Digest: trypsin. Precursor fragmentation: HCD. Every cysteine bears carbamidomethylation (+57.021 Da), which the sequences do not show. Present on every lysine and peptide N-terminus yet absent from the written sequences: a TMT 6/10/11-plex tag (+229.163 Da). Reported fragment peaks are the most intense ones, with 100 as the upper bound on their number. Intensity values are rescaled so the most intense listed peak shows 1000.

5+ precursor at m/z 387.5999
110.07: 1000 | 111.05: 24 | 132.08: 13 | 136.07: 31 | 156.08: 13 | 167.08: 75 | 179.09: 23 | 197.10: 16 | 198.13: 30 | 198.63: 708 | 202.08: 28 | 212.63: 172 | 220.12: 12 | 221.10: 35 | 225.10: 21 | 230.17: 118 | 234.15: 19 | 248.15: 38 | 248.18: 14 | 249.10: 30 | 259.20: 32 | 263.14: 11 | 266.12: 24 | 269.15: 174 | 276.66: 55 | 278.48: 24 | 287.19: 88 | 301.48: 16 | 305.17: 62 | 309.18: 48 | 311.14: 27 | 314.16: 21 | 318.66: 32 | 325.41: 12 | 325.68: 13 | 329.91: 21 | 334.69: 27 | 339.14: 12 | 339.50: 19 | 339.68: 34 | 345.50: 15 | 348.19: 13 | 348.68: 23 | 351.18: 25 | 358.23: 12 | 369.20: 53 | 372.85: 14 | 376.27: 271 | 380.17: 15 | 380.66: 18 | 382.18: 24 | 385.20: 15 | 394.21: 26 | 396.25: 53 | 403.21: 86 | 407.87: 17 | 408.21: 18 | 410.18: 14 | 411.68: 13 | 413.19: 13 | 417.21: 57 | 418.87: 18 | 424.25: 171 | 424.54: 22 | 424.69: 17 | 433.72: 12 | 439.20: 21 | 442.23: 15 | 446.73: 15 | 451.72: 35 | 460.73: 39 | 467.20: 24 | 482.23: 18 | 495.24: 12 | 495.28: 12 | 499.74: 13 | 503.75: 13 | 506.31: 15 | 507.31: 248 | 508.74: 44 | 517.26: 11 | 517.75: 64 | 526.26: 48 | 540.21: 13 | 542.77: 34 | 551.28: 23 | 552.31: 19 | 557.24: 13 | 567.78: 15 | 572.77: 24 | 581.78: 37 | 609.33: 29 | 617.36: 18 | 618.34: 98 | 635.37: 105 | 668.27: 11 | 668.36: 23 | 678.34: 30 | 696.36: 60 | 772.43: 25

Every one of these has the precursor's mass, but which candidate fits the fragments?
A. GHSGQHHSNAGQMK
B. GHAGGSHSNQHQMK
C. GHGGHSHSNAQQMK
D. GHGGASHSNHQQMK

B (GHAGGSHSNQHQMK).

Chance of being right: 0.99
Assignments: immonium H (110.07), internal SH-CO (197.10), internal SN (202.08), b2^2+ (212.63), internal SH (225.10), whole tag (230.17), b3^2+ (248.15), a1 (259.20), internal QH (266.12), b4^2+ (276.66), b7^3+ (278.48), b1 (287.19), b5^2+ (305.17), internal HSN (339.14), b6-H2O^2+ (339.68), b9^3+ (345.50), b6^2+ (348.68), y1 (376.27), internal NQH (380.17), a2 (396.25), b7-H2O^2+ (408.21), b7^2+ (417.21), b2 (424.25), y5-NH3^2+ (442.23), b8-H2O^2+ (451.72), b8^2+ (460.73), internal HSNQ (467.20), b3 (495.28), y2 (507.31), b9-H2O^2+ (508.74), b9^2+ (517.75), y7-NH3^2+ (542.77), y7^2+ (551.28), b4 (552.31), b10-H2O^2+ (572.77), b10^2+ (581.78), b5 (609.33), y3-H2O (617.36), y3-NH3 (618.34), y3 (635.37), a6 (668.36), b6-H2O (678.34), b6 (696.36), y4 (772.43)